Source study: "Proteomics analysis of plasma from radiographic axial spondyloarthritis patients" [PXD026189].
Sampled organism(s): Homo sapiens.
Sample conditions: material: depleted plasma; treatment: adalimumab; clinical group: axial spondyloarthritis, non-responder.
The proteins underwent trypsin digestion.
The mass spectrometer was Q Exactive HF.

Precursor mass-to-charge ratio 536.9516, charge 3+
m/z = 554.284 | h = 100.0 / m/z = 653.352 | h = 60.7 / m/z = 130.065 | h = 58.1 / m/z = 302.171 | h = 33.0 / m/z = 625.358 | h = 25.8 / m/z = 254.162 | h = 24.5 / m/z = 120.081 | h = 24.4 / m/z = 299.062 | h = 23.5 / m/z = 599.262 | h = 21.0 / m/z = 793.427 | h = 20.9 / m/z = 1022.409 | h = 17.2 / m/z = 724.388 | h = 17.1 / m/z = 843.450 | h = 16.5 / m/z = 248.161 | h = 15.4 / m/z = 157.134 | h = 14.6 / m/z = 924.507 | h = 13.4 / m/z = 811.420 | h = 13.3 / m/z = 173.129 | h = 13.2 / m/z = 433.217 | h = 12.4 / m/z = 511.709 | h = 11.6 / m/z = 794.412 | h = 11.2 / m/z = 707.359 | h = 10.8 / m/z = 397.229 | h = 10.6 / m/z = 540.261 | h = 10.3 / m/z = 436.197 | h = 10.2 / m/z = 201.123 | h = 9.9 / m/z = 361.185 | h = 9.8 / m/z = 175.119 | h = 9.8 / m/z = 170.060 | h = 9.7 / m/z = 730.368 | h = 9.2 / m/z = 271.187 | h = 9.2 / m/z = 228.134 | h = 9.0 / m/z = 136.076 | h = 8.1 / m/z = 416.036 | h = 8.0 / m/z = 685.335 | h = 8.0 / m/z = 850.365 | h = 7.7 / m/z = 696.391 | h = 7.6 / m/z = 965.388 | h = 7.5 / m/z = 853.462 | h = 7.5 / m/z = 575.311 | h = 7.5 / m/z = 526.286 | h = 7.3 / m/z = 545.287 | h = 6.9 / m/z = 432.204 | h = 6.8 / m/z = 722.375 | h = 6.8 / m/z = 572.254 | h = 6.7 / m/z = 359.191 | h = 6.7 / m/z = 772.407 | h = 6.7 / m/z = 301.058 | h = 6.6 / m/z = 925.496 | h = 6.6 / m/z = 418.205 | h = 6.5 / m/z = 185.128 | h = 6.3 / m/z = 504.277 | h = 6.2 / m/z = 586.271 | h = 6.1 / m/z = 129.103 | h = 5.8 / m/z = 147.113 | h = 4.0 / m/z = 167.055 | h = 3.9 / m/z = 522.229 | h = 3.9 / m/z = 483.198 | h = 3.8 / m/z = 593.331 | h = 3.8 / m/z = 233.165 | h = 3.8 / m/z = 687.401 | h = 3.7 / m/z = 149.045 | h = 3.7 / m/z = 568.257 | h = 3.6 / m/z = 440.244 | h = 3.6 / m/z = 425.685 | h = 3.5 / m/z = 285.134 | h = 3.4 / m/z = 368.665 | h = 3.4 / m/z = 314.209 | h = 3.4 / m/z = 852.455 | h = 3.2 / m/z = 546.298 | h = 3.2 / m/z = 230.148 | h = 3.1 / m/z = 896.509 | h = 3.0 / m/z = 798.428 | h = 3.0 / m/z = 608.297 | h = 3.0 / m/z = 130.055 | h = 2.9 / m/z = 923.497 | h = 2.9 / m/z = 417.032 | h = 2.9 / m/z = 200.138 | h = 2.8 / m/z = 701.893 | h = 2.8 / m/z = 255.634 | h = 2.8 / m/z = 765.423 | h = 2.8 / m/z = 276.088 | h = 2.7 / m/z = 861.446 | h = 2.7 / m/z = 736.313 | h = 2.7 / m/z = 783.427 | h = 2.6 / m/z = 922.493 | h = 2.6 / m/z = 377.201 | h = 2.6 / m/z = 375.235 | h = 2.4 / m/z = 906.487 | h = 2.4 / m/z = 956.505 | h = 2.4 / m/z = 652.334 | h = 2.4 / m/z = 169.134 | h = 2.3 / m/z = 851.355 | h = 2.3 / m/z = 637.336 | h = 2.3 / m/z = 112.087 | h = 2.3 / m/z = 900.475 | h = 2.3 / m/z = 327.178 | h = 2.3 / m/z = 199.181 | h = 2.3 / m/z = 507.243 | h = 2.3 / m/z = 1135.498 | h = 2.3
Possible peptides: none found